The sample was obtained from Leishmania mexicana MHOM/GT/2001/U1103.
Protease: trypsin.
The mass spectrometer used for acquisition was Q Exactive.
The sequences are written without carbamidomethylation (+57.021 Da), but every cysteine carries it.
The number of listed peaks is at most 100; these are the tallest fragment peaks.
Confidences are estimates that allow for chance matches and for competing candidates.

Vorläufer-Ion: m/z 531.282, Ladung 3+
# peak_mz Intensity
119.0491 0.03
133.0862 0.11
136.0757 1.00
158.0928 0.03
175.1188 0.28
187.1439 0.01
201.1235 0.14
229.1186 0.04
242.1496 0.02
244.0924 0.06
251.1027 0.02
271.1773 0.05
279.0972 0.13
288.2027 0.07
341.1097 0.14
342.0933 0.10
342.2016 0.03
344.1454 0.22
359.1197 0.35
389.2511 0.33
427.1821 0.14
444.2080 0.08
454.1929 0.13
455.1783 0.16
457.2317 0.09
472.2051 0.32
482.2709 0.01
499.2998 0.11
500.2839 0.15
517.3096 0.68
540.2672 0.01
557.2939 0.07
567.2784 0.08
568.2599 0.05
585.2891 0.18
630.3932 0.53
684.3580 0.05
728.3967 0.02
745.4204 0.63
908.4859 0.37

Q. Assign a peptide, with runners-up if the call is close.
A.
1. QDDLLVYDIQTLR, firm, 99%

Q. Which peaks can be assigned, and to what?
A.
- 136.0757: imm Y
- 517.3096: y(4)
- 745.4204: y(6)
- 630.3932: y(5)
- 908.4859: y(7)
- 359.1197: b(3)
- 389.2511: y(3)
- 472.2051: b(4)
- 175.1188: y(1)
- 344.1454: int(DDL)
- 585.2891: b(5)
- 455.1783: b(4)-NH3
- 500.2839: y(4)-NH3
- 201.1235: int(DL-CO)
- 341.1097: b(3)-H2O
- 279.0972: int(YD)
- 454.1929: b(4)-H2O
- 499.2998: y(4)-H2O
- 342.0933: b(3)-NH3
- 457.2317: int(DDLL)
- 567.2784: b(5)-H2O
- 444.2080: a(4)
- 288.2027: y(2)
- 557.2939: a(5)
- 244.0924: b(2)
- 568.2599: b(5)-NH3
- 684.3580: b(6)
- 271.1773: y(2)-NH3
- 229.1186: int(DL)
- 342.2016: int(DLL)
- 158.0928: y(1)-NH3
- 242.1496: int(IQ)
- 251.1027: int(YD-CO)
- 728.3967: y(6)-NH3

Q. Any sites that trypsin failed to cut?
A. None present.